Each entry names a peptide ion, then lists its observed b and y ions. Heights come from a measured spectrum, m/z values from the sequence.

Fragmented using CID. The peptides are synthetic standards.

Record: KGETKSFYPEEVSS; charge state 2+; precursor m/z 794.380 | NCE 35
315.166 1 b3
416.214 1 b4
544.309 8 b5
550.235 1 y5
584.288 2 b10^2
631.341 2 b6
647.288 38 y6
648.809 31 b11^2
698.343 100 b12^2
730.333 4 y13^2
741.859 60 b13^2
778.409 12 b7
810.352 8 y7
941.473 62 b8
957.420 1 y8
1038.526 2 b9
1044.452 2 y9
1167.568 7 b10
1172.547 1 y10
1273.595 4 y11
1296.611 7 b11
1395.679 2 b12
1459.659 6 y13

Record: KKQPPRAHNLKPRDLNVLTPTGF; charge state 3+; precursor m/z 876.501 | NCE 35
421.208 50 y4
522.256 17 y5
635.340 3 y6
649.894 14 b11^2
665.362 3 y12^2
776.471 6 b13^2
806.500 3 b7
833.984 44 b14^2
947.548 6 b16^2
961.535 3 y9
997.082 22 b17^2
1053.624 94 b18^2
1073.598 8 y19^2
1104.148 100 b19^2
1122.124 28 y20^2
1186.153 17 y21^2
1232.663 3 y11
1250.201 8 y22^2
1329.716 8 y12

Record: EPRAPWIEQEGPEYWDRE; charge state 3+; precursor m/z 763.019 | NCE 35
227.103 1 b2
304.162 11 y2
369.190 4 b6^2
384.669 1 y5^2
419.188 24 y3
425.732 5 b7^2
454.241 2 b4
490.253 6 b8^2
497.717 52 y7^2
526.228 41 y8^2
554.283 17 b9^2
590.749 10 y9^2
605.268 60 y4
618.804 36 b10^2
647.315 24 b11^2
654.778 21 y10^2
695.841 4 b12^2
719.299 54 y11^2
737.373 8 b6
768.331 23 y5
775.842 3 y12^2
841.894 34 b14^2
850.457 18 b7
897.374 6 y6
917.408 9 y14^2
934.934 27 b15^2
952.926 3 y15^2
979.500 15 b8
992.447 7 b16^2
994.427 68 y7
1051.448 100 y8
1070.498 13 b17^2
1079.503 2 y17^2
1107.558 7 b9
1180.491 23 y9
1236.601 14 b10
1293.622 12 b11
1308.549 8 y10
1437.592 6 y11

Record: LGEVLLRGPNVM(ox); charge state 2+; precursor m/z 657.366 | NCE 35
265.122 6 y2
300.155 7 b3
379.165 1 y3
399.224 16 b4
401.716 1 y7^2
458.258 4 y8^2
468.287 3 b9^2
476.217 21 y4
507.792 4 y9^2
512.308 20 b5
525.309 11 b10^2
533.239 71 y5
572.313 6 y10^2
574.843 39 b11^2
600.824 11 y11^2
625.392 100 b6
689.340 47 y6
781.493 78 b7
802.424 53 y7
838.515 28 b8
915.508 38 y8
935.567 1 b9
1014.576 9 y9
1049.610 14 b10
1148.679 26 b11

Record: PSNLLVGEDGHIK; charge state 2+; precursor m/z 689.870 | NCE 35
260.197 2 y2
299.135 11 b3
397.256 2 y3
412.219 20 b4
454.277 14 y4
484.264 1 y9^2
525.303 25 b5
540.806 1 y10^2
560.275 14 b11^2
569.304 12 y5
597.828 7 y11^2
616.817 7 b12^2
624.372 29 b6
641.344 9 y12^2
681.393 16 b7
698.347 6 y6
755.368 100 y7
810.436 4 b8
854.437 78 y8
925.463 10 b9
967.521 46 y9
1080.605 7 y10
1119.543 7 b11
1194.648 4 y11
1232.627 7 b12
1281.680 2 y12

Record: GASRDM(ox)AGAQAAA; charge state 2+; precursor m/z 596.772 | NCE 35
232.129 1 y3
360.188 2 y4
372.199 1 b4
481.211 8 b10^2
487.226 1 b5
488.246 5 y6
516.730 49 b11^2
532.743 2 y11^2
552.249 100 b12^2
559.283 2 y7
634.261 3 b6
705.298 4 b7
706.319 2 y8
762.320 1 b8
833.357 7 b9
961.416 8 b10
1032.453 2 b11